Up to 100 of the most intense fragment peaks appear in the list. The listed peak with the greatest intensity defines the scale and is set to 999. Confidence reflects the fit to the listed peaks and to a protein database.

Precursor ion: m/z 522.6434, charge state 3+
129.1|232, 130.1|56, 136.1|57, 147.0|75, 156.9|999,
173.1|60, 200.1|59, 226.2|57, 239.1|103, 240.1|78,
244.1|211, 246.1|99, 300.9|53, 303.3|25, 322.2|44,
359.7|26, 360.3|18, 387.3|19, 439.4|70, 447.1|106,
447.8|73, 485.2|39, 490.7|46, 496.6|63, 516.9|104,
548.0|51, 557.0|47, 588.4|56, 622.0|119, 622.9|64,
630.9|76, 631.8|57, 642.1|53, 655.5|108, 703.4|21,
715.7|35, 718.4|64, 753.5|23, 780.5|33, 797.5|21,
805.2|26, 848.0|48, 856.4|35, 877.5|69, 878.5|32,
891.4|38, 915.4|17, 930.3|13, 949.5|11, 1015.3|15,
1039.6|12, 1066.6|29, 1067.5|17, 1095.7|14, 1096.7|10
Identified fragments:
y1-H2O or b2 2+	129.1
y2	244.1
y6	622.0
y13 2+	655.5
precursor-H2O 3+	516.9
b2-H2O	239.1
y1	147.0
y9 2+	439.4
y9	877.5
y6 isotope	622.9
y2-H2O	226.2
y8	780.5
y9 isotope	878.5
Peptide: QKPVVHPSAPAPLPK
Match confidence: almost certain
Close rivals: nothing close
PTMs: none | Molecular formula: C73H120N20O18 | Calculated mass: 1564.9089 Da | Taxon: Mus musculus | Precursor neutral mass: 1564.908 Da | Residues whose order the peaks leave open: Q1-K2, P3-H6, S8-A9, P10-L13

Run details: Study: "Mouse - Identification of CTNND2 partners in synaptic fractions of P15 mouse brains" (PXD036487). The sample under study is from Mus musculus. Brain subcellular fractionation gave CHAPS-solubilised synaptic membranes; co-IP used anti-CTNND2 or IgG cross-linked to protein G magnetic beads; on-bead trypsin/LysC digestion; C18 StageTip desalting; LC-MS/MS on an Orbitrap Fusion. The digest was prepared with trypsin. Run on Orbitrap Fusion, fragmented with HCD. Fragment m/z values are accurate only to about 0.5.